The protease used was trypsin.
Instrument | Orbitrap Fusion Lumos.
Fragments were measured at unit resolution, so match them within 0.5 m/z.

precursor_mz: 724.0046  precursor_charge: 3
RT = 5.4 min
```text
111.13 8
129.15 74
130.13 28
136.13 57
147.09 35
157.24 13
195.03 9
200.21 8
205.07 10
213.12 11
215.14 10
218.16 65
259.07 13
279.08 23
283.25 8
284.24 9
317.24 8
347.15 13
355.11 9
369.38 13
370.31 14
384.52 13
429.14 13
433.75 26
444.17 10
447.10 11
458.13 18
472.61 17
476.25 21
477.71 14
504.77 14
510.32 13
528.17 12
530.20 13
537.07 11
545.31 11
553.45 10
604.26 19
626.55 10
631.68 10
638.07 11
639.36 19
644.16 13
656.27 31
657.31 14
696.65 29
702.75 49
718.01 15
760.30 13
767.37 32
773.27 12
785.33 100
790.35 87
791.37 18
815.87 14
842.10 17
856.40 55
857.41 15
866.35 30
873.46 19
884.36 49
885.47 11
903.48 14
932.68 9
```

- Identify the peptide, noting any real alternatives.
  EELREQVYDAM[Oxidation]GEKEEAK
P(correct): 0.99

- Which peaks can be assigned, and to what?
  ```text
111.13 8 ?
129.15 74 y1-H2O
130.13 28 ?
136.13 57 imm(Y)
147.09 35 y1
157.24 13 ?
195.03 9 ?
200.21 8 ?
205.07 10 ?
213.12 11 ?
215.14 10 ?
218.16 65 y2
259.07 13 b2
279.08 23 ?
283.25 8 ?
284.24 9 ?
317.24 8 ?
347.15 13 y3
355.11 9 ?
369.38 13 ?
370.31 14 ?
384.52 13 ?
429.14 13 ?
433.75 26 ?
444.17 10 ?
447.10 11 ?
458.13 18 ?
472.61 17 ?
476.25 21 y4
477.71 14 ?
504.77 14 y9++
510.32 13 ?
528.17 12 b4
530.20 13 ?
537.07 11 ?
545.31 11 ?
553.45 10 ?
604.26 19 y5
626.55 10 ?
631.68 10 ?
638.07 11 ?
639.36 19 ?
644.16 13 ?
656.27 31 ?
657.31 14 ?
696.65 29 ?
702.75 49 ?
718.01 15 prec-H2O+++
760.30 13 ?
767.37 32 b6-H2O
773.27 12 ?
785.33 100 b6
790.35 87 y7
791.37 18 y7 isotope
815.87 14 ?
842.10 17 ?
856.40 55 a7
857.41 15 ?
866.35 30 b7-H2O
873.46 19 ?
884.36 49 b7
885.47 11 b7 isotope
903.48 14 b15-H2O++
932.68 9 ?
```

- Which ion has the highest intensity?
  Assignment for m/z 785.33: b6, i.e. the first 6 residues (EELREQ), charge 1+.

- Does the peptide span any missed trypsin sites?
  Cleavage was missed after R4 and K14, for a total of 2.

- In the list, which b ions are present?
  b2, b4, b6 and b7.

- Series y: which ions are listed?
  y1, y2, y3, y4, y5, y7 and y9.